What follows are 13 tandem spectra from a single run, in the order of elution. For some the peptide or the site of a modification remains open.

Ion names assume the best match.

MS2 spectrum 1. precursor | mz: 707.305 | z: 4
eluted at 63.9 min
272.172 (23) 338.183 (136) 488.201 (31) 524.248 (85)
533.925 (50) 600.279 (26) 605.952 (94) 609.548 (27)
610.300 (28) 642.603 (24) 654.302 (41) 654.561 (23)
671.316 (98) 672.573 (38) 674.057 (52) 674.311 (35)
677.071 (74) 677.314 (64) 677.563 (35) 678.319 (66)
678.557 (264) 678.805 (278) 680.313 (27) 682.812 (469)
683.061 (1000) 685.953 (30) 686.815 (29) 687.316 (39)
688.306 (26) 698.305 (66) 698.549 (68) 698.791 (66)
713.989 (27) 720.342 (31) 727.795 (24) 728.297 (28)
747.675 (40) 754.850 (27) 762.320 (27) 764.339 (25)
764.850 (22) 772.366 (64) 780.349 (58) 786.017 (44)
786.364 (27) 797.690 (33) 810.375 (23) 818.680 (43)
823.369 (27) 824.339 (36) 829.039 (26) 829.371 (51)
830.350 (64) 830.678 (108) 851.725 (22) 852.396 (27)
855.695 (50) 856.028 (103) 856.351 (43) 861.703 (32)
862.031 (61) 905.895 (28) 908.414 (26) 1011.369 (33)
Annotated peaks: precursor-H3PO4++++ 13C (683.06), precursor-H3PO4++++ (682.81), b12-H3PO4++ (678.81), y2+ (338.18), b21+++ 13C (830.68), y5+ (671.32), y15+++ (605.95), y4+ (524.25), y6+ (772.37), b21+++ (830.35), y17+++ (677.31), y21+++ 13C (862.03), y19+++ (780.35), y13+++ (533.93), y20+++ (818.68), y11++ 13C (687.32), b8+ (1011.37), y21+++ (861.70), b4+ (488.20), y11++ (686.82), b12++ 13C (728.30), b15++ (905.90), y15++ (908.41), b16+++ (642.60), b12++ (727.80)
Rank 1: DKEDT[Phospho]QVDSEARPMKDETFGEYR
P(correct): 90%

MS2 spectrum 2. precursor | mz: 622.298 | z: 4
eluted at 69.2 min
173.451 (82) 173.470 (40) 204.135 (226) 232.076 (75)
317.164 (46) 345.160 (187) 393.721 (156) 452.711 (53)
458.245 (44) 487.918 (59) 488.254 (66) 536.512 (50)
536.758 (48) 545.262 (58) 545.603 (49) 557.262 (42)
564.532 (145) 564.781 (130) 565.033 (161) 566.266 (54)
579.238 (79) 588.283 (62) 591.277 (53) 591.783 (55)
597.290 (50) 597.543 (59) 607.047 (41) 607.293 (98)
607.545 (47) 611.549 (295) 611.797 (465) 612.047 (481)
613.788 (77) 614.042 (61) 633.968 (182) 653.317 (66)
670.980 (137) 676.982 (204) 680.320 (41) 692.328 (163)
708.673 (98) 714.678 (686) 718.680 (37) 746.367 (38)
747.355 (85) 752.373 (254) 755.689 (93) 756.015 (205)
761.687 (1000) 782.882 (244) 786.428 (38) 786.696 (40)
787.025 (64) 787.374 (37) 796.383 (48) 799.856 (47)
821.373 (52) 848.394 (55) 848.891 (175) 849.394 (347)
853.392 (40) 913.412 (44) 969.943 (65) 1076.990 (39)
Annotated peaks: b20+++ (761.69), y19+++ (714.68), y20+++ (752.37), b14++ (782.88), y2+ (204.14), y18+++ (676.98), b3+ (345.16), y17+++ (633.97), y6+ (692.33), y20++++ 13C2 (565.03), y20++++ (564.53), y20++++ 13C (564.78), b2+ (232.08), y13+++ 13C (488.25), y12++ (653.32), y16+++ (588.28), y13+++ (487.92), y21++++ 13C (597.54), y15+++ (545.26), b10++ 13C (591.78), y8-H2O++ (452.71), b10++ (591.28), y7+ (821.37), y21++++ (597.29), a3+ (317.16), b4+ (458.25), b7+ (853.39)
Rank 1: [Carbamyl]-GMIIEHEGDRPASKTEIEMDGK
P(correct): 80%
Not ruled out: other 20%

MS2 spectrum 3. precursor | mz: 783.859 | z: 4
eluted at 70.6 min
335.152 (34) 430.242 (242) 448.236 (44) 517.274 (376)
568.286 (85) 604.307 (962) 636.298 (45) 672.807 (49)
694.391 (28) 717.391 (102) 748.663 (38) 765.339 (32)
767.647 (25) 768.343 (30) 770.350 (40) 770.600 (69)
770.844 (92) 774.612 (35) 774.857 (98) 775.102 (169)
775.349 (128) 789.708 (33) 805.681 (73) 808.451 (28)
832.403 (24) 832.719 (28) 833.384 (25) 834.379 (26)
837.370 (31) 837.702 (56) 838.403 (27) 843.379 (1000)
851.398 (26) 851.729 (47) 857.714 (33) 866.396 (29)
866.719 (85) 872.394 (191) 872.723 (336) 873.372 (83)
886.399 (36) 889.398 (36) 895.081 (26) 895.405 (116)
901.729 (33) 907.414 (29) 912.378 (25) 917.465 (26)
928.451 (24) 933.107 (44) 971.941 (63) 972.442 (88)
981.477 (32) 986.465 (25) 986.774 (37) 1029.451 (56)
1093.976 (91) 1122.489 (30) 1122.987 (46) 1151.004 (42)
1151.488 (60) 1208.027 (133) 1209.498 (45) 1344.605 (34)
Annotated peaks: b23+++ (843.38), y6+ (604.31), y5+ (517.27), b24+++ 13C (872.72), y4+ (430.24), b24+++ (872.39), b22++ (1208.03), y7+ (717.39), b19++ (1093.98), b17++ 13C (972.44), b22+++ (805.68), b17++ (971.94), b18++ (1029.45), b12++ (672.81), b20++ 13C (1122.99), b21++ (1151.00), b20+++ (748.66), b12+ (1344.61), y16-NH3++ (837.37), b20++ (1122.49), b16++ (907.41), b7+ (694.39), b15-NH3++ (834.38), y10-NH3+ (928.45)
Rank 1: HGILSSVNYDEEPDKEEDEGGNLSSPSAR as its M+1 isotope
P(correct): 90%

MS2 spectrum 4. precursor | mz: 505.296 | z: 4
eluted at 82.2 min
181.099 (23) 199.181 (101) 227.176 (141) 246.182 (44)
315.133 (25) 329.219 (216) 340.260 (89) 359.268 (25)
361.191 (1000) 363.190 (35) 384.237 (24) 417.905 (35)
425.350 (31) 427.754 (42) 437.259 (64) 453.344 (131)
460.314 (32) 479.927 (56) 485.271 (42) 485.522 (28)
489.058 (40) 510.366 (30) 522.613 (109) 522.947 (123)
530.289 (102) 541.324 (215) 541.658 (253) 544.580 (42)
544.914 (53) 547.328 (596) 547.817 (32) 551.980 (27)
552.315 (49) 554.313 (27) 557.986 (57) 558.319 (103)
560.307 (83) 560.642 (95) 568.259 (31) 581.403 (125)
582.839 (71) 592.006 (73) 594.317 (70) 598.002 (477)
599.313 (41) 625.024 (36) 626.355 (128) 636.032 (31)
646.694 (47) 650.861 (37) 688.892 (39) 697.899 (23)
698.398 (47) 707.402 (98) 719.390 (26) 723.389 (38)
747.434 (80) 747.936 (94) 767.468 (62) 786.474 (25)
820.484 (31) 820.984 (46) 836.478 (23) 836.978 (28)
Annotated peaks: b2+ (227.18), b4+ (453.34), b6+ (581.40), a2+ (199.18), b3+ (340.26), b8+ (767.47), a4+ (425.35), b5+ (510.37)
Rank 1: LLLLGAGESGKSTIVKQM[Oxidation]R as its M+1 isotope
P(correct): 30%
Not ruled out: other 70%

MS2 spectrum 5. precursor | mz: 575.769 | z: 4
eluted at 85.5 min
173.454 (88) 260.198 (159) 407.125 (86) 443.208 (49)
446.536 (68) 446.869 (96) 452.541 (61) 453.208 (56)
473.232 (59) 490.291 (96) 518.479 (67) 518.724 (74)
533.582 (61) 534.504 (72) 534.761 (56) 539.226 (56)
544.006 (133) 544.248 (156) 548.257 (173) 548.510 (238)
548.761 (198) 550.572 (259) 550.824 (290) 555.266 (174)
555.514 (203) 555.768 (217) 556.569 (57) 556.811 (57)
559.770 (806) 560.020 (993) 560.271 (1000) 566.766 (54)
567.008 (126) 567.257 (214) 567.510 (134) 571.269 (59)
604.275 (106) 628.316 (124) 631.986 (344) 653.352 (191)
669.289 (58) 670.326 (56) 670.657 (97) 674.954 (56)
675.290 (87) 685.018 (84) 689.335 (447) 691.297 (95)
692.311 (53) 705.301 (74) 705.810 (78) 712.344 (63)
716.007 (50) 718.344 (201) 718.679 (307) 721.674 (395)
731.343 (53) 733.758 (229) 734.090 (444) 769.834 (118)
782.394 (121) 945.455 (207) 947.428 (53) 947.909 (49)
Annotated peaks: precursor-CH4SO++++ 13C2 (560.27), precursor-CH4SO++++ 13C (560.02), precursor-CH4SO++++ (559.77), y18+++ (689.34), y16+++ (631.99), y19+++ 13C (718.68), y7+ (945.46), y19+++ (718.34), y5+ (653.35), y2+ (260.20), y6+ (782.39), y17+++ 13C (670.66), y4+ (490.29), b4+ (407.13), b13+++ (452.54), precursor-H2O++++ (571.27), y7++ (473.23), y17+++ (670.33), b17-NH3++ (947.91)
Rank 1: M[Oxidation]SGN[Deamidated]GRELGEHGLYEYTELK
P(correct): 75%
Not ruled out: other 25%

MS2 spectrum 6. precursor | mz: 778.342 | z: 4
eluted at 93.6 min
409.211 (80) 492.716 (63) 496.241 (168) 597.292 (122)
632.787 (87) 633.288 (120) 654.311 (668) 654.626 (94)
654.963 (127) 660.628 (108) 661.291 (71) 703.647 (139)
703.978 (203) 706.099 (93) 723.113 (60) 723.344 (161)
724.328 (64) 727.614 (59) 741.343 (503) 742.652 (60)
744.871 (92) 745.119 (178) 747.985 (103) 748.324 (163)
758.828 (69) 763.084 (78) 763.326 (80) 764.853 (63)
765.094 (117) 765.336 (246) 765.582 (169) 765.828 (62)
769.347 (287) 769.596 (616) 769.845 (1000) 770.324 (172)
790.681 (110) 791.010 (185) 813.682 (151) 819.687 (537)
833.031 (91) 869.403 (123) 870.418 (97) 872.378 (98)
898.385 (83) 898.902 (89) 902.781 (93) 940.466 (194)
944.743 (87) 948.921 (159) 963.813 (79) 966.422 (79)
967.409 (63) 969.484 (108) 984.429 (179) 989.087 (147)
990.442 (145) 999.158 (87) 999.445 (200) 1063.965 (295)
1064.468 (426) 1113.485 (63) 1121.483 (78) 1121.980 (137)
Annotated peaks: y6+ (654.31), b21+++ (819.69), y7+ (741.34), b18++ 13C (1064.47), b18++ (1063.97), b17++ (999.45), b20+++ 13C (791.01), y9+ (984.43), y4+ (496.24), b19+++ 13C (748.32), b16++ (948.92), b17-H2O++ (990.44), b19++ 13C (1121.98), y8+ (869.40), y5+ (597.29), b20+++ (790.68), b19+++ (747.99), b23+++ (872.38), y3+ (409.21), y9-H2O+ (966.42), b19++ (1121.48), y9-NH3+ (967.41), y9++ (492.72)
Rank 1: TVAHMWFDNQIHEADTTEDQSGTSFDK
P(correct): 90%

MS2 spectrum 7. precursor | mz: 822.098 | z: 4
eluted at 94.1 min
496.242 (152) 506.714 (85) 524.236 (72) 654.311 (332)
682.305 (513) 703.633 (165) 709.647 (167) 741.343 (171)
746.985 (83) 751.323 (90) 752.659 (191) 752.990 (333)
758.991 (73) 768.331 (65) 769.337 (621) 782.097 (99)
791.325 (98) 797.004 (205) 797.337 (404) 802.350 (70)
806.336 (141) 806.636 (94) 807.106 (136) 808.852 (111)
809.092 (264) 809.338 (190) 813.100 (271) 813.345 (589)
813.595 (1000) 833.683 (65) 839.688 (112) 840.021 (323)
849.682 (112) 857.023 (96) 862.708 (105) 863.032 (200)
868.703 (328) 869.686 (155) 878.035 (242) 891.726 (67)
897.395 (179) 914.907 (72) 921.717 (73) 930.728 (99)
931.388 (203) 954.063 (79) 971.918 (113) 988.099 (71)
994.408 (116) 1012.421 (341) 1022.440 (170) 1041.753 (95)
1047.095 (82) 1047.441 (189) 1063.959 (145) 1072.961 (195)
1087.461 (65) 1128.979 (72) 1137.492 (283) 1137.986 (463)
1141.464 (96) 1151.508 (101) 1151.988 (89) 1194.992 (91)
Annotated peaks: y7+ (769.34), y6+ (682.31), b19++ 13C (1137.99), b20+++ 13C (797.34), y9+ (1012.42), b22+++ (868.70), b21+++ 13C (840.02), b19++ (1137.49), b20+++ (797.00), b18++ (1072.96), y8+ (897.40), b17++ (1022.44), y4+ (496.24), b18-H2O++ (1063.96), y9-H2O+ (994.41), b16++ (971.92), b21+++ (839.69), b24+++ (930.73), y10+ (1141.46), b20++ (1194.99), y7-H2O+ (751.32), y9++ (506.71), b27+++ (1047.10), b19-NH3++ (1128.98)
Rank 1: MTVAHM[Oxidation]WFDNQIHEADTTEDQSGT[Formyl]SFDK
P(correct): 20%
Not ruled out: M[Oxidation]TVAHMWFDNQIHEADTTEDQSGTS[Formyl]FDK 5%; M[Oxidation]TVAHMWFDNQIHEADTTEDQS[Formyl]GTSFDK 5%; M[Oxidation]TVAHMWFDNQIHEADTTEDQSGT[Formyl]SFDK 5%; other 65%
Too few site-determining ions to place the modification firmly.

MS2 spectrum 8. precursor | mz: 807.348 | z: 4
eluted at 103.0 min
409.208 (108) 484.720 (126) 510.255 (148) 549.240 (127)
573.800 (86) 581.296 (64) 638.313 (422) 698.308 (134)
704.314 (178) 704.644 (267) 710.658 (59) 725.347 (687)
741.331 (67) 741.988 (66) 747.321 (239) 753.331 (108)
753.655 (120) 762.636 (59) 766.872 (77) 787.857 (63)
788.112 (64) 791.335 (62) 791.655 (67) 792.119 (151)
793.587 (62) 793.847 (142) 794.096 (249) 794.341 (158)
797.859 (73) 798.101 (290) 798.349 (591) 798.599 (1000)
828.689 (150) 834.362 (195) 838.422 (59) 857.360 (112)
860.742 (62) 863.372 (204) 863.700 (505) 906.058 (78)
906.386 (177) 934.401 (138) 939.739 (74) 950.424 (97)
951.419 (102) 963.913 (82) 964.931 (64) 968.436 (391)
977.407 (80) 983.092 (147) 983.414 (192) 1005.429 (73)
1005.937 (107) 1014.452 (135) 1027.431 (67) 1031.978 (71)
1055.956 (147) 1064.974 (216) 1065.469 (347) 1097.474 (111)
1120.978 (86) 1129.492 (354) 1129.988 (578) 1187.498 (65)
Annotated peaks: y7+ (725.35), b13-NH3++ (798.35), b19++ (1129.99), b22+++ (863.70), y6+ (638.31), y9+ (968.44), b18++ (1065.47), b24+++ (906.39), y4+ (510.26), y10++ (549.24), y9++ (484.72), b19+++ (753.66), y10+ (1097.47), y3+ (409.21), b17-H2O++ (1005.94), y9-NH3+ (951.42), y9-H2O+ (950.42), b19-H2O++ (1120.98), b13-H2O++ (797.86), b27+++ (1027.43), b20++ (1187.50), y5+ (581.30)
Rank 1: MTVAHMWFDN[Deamidated]QIHEADTTEDQSGATFDK
P(correct): 40%
Not ruled out: MTVAHMWFDNQIHEADTTEDQSGATFDK as its M+1 isotope 10%; MTVAHMWFDNQ[Deamidated]IHEADTTEDQSGATFDK 5%; other 45%

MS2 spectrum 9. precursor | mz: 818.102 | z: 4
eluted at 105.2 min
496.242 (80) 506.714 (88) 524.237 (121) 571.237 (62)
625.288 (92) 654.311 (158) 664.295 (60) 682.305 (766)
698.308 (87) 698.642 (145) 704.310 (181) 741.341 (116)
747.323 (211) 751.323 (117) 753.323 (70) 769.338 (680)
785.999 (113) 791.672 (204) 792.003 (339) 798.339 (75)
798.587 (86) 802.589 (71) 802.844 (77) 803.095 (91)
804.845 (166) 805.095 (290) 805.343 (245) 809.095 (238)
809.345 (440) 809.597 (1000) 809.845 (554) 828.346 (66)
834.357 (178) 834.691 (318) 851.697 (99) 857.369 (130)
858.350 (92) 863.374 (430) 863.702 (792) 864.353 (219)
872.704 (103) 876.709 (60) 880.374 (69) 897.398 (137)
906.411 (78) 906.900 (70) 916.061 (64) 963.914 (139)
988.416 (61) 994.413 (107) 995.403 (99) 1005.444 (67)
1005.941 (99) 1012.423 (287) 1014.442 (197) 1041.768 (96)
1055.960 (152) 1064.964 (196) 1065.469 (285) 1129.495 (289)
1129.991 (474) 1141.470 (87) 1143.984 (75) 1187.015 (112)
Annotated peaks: b22+++ 13C (863.70), y6+ (682.31), y7+ (769.34), b19++ 13C (1129.99), b22+++ (863.37), b20+++ 13C (792.00), b21+++ 13C (834.69), b19++ (1129.50), y9+ (1012.42), b18++ 13C (1065.47), b20+++ (791.67), b17++ (1014.44), b18++ (1064.96), b21+++ (834.36), b18-H2O++ (1055.96), b16++ (963.91), y8+ (897.40), b7+ (857.37), y4+ (524.24), y7-H2O+ (751.32), b20++ (1187.02), y9-H2O+ (994.41), y9-NH3+ (995.40), b17-NH3++ (1005.94), b27+++ (1041.77), y5+ (625.29), y9++ (506.71), y10+ (1141.47), b15++ (906.41), b19+++ (753.32), y8-NH3+ (880.37), b17-H2O++ (1005.44), b24+++ (916.06), y10++ (571.24), y6-H2O+ (664.30)
Rank 1: MTVAHMWFDNQIHEADTTEDQSGTS[Formyl]FDK
P(correct): 25%
Not ruled out: MTVAHMWFDNQIHEADTTEDQSGT[Formyl]SFDK 10%; other 65%
Too few site-determining ions to place the modification firmly.

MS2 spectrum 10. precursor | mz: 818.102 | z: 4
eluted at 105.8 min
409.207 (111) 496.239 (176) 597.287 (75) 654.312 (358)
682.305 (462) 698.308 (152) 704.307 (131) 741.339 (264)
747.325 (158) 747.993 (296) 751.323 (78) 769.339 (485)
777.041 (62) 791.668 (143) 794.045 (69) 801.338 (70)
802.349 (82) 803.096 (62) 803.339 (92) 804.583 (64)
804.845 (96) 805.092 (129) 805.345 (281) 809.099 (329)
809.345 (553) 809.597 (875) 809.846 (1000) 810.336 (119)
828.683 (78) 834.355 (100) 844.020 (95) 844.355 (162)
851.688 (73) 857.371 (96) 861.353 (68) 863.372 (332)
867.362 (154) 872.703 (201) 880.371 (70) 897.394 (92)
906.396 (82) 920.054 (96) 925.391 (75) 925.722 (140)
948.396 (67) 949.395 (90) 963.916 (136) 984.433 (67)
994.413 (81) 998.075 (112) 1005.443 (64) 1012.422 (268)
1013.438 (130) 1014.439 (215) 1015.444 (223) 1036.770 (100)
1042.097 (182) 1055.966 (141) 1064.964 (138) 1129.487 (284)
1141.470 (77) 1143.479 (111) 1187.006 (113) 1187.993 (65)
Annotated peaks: y7+ (769.34), y6+ (654.31), b19++ (1129.49), y9+ (1012.42), b17++ (1014.44), b22+++ (872.70), y4+ (496.24), b20+++ (791.67), b18-H2O++ (1055.97), b24+++ 13C (925.72), b18++ (1064.96), b16++ (963.92), b20++ (1187.01), y3+ (409.21), b21+++ (834.36), b7+ (857.37), y8+ (897.39), b15++ (906.40), y9-H2O+ (994.41), y7-H2O+ (751.32), y10+ (1141.47), y5+ (597.29), b24+++ (925.39), y8-NH3+ (880.37), b17-H2O++ (1005.44)
Rank 1: MTVAHMWFDNQIHEADTTEDQS[Formyl]GTSFDK
P(correct): 35%
Not ruled out: other 65%

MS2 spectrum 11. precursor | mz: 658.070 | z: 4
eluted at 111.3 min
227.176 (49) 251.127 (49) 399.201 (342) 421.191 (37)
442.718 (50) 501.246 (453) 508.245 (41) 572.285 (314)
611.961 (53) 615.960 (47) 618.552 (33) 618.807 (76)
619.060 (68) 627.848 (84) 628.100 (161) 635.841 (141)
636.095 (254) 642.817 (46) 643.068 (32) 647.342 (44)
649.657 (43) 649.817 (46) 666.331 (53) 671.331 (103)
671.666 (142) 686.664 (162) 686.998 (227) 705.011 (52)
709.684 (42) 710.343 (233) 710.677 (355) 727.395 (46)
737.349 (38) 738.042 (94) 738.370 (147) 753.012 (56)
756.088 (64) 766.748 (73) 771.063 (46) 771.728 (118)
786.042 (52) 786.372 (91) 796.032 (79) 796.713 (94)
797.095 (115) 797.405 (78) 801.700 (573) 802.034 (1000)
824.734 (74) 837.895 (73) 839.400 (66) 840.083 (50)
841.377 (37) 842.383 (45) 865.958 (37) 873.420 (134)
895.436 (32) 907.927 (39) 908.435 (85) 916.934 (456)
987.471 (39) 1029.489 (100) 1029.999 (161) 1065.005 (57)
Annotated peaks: y20+++ 13C (802.03), y20+++ (801.70), b15++ (916.93), y4+ (501.25), b18+++ 13C (710.68), y7++ (399.20), y5+ (572.29), b18+++ (710.34), b17+++ 13C (687.00), b17+++ (686.66), b17++ 13C (1030.00), b14++ (873.42), b17++ (1029.49), y7+ (797.41), y21+++ (839.40), b18++ (1065.01), y8++ (442.72), y4++ (251.13), b2+ (227.18), b15-H2O++ (907.93)
Rank 1: IIFEDDRC[Carbamidomethyl]LAFHDISPQAPTHF
P(correct): 90%

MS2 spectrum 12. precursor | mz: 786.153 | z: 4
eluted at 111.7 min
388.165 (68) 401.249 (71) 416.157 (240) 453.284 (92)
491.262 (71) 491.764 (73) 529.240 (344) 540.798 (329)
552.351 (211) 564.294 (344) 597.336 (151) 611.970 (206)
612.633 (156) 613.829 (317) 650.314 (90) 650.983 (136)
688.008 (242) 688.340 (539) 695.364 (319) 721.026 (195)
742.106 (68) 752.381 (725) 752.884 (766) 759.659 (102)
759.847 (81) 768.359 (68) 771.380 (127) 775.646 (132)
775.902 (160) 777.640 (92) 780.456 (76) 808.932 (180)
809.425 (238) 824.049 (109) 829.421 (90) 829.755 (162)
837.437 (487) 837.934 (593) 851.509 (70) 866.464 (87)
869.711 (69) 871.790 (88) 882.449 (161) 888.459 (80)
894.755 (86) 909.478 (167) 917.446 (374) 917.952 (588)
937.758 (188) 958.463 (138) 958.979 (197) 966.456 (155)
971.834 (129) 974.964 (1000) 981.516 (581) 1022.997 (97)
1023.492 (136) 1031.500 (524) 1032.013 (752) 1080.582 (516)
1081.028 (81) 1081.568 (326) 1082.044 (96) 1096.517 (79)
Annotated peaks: none made
Rank 1: none found

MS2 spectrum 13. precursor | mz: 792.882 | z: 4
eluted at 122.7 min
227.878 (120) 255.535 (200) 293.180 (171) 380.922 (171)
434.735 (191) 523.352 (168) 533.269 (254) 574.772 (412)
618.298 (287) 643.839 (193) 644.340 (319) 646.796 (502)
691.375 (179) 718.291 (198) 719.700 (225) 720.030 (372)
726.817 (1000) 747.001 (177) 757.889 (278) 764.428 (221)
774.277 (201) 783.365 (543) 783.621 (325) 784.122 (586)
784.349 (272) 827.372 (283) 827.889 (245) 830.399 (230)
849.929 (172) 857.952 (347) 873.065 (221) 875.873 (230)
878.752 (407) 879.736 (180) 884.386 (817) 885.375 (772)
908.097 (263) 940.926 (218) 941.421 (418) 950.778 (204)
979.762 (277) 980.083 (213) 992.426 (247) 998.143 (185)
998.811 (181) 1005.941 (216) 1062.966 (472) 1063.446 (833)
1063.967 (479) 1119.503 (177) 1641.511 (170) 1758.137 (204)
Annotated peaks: y13++ (726.82), y16++ (884.39), y14++ (783.37), y12++ (646.80), y19++ (1062.97), y17++ 13C (941.42), y10++ (574.77), b23+++ (878.75), b15++ (857.95), b11++ 13C (644.34), b13++ (757.89), y5+ (533.27), y9+ (992.43), y16-NH3++ (875.87), b7-H2O+ (764.43), y17++ (940.93), b25+++ (950.78), y13-NH3++ (718.29), b11++ (643.84), b27+++ (998.14), b12-H2O++ (691.38), y20++ (1119.50)
Rank 1: ENKPSIIFIDEIDSLC[Carbamidomethyl]GSRSENESEAAR as its M+2 isotope
P(correct): 90%

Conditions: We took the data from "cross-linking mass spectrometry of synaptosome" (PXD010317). Organism: Mus musculus. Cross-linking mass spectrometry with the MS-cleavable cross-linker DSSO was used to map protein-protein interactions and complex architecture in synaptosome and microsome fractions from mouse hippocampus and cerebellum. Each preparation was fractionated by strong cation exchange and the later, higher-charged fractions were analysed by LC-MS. Sample details: run type: fraction series; strain: C57BL/6; material: cerebellum; extract: synaptosome fraction; treatment: DSSO cross-linking; fraction: SCX fraction 17. Protease for the digest: trypsin. Instrument: LTQ Orbitrap Elite (fragmentation by CID).